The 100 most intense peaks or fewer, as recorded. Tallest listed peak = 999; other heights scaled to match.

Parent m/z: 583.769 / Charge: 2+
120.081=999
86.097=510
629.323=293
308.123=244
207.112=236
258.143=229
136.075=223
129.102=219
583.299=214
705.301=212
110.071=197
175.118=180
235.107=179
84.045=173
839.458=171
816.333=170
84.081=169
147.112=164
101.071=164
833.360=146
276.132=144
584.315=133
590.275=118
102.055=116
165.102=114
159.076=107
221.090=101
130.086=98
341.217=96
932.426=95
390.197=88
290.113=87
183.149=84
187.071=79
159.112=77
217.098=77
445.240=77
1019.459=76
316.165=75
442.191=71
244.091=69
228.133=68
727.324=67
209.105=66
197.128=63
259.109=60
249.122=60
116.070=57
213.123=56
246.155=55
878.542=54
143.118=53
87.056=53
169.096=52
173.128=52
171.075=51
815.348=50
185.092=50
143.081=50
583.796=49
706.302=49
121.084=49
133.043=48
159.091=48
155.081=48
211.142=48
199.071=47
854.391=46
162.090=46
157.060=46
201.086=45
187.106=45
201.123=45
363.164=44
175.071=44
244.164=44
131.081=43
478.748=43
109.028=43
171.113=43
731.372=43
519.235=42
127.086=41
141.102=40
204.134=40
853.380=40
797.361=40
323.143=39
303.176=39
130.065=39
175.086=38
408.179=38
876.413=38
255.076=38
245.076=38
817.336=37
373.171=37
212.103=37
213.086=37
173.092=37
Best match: FSVQDAENEK [99%]
Theoretical neutral mass: 1165.5251 Da
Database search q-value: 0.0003
Source protein: Zinc transporter ZIP10 (Slc39a10, Q6P5F6)
Protein's organism: Mus musculus
Neutral mass: 1165.523 Da
Residues whose order the peaks leave open: N8-E9
What each peak is: 84.05 E-H2O immonium; 84.08 K-NH3 immonium; 87.06 N immonium; 101.07 Q immonium; 102.06 E immonium; 120.08 F immonium; 121.08 F immonium iso1; 129.10 y1-H2O; 130.09 y1-NH3; 147.11 y1; 207.11 a2; 217.10 b2-H2O; 235.11 b2; 258.14 y2-H2O; 316.17 b3-H2O; 373.17 y3-NH3; 390.20 y3; 408.18 y7-H2O(2+); 519.24 y4; 590.28 y5; 705.30 y6; 706.30 y6 iso1; 815.35 y7-H2O; 816.33 y7-NH3; 817.34 y7-NH3 iso1; 833.36 y7; 932.43 y8; 1019.46 y9

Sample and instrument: Biological source: Mus musculus. Sample conditions: genotype: wild type. Digestion: trypsin. The mass spectrometer used was Q Exactive Plus, with HCD as the fragmentation method.